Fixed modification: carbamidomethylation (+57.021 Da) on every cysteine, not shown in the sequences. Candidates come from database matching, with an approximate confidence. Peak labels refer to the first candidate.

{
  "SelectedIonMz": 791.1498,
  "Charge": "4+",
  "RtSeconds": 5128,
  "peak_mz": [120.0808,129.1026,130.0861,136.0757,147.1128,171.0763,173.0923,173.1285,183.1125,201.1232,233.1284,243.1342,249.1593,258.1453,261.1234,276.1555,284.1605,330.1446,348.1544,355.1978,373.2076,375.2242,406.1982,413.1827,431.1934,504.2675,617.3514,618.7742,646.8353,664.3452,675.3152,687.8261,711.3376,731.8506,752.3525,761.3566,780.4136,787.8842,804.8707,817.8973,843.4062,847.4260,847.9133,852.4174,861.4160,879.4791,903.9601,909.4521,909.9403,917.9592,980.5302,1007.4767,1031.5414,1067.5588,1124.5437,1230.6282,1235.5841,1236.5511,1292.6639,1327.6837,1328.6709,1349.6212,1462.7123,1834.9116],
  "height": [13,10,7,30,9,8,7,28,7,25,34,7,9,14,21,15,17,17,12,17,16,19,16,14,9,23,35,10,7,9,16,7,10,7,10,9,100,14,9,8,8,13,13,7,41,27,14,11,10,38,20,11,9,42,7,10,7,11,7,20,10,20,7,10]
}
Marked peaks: 780.41 y6, 1067.56 y9, 861.42 b16 2+, 917.96 b17 2+, 617.35 y5, 233.13 int. PY-CO, 136.08 Y immonium, 173.13 a2, 879.48 y7, 201.12 b2, 504.27 y4, 261.12 int. PY, 980.53 y8, 1327.68 y11, 375.22 y3, 355.20 b4-H2O, 330.14 int. PYS-H2O, 284.16 b3-H2O, 373.21 b4, 406.20 int. YLE, 276.16 y2, 258.15 y2-H2O, 787.88 b15 2+, 120.08 F immonium, 348.15 int. PYS, 909.45 b17-NH3 2+, 1230.63 y10, 129.10 y1-H2O, 711.34 int. PYSTVY, 1834.91 b17, 147.11 y1, 664.35 y11 2+, 852.42 b16-H2O 2+, 183.11 b2-H2O, 130.09 y1-NH3, 173.09 int. TA, 243.13 int. LE
Putative peptide: LSTAINDLANAHHSEFLPYSTVYLEVEK [very high, 99%]
Modifications: none; Chemical formula: C143H217N35O46; Mass error: -0.5 ppm; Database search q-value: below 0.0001

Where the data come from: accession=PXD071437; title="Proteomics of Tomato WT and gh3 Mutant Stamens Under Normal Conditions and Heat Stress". Species: Solanum lycopersicum. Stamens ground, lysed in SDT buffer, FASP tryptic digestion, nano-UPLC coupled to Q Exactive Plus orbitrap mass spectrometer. The peptides come from proteins digested with trypsin.